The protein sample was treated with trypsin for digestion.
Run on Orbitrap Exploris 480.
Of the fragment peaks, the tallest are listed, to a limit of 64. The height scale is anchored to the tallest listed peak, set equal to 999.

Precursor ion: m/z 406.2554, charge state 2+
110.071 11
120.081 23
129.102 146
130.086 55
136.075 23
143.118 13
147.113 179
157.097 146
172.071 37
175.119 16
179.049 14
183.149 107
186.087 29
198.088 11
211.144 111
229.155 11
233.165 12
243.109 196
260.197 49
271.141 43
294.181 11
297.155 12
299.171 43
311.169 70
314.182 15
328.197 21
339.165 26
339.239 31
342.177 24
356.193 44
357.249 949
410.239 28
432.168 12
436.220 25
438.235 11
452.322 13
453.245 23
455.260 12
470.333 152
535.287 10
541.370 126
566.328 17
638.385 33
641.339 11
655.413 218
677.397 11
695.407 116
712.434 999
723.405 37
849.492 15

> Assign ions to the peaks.
147.11: y1 +K | 260.20: y2 +I | 357.25: y3 +P | 470.33: y4 +L | 541.37: y5 +A | 655.41: y6 +N | 712.43: y7 +G | 157.10: b2 +VG | 271.14: b3 +N | 342.18: b4 +A | 455.26: b5 +L | 130.09: y1-NH3 | 339.24: y3-H2O | 452.32: y4-H2O | 638.39: y6-NH3 | 695.41: y7-NH3 | 438.24: b5-NH3 | 535.29: b6-NH3 | 129.10: a2 | 314.18: a4 | 172.07: int(GN) | 183.15: int(LP-CO) | 186.09: int(NA) | 211.14: int(LP) | 243.11: int(GNA) | 299.17: int(NAL) | 356.19: int(GNAL)

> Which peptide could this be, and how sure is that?
VGNALPIK (firm, 99%)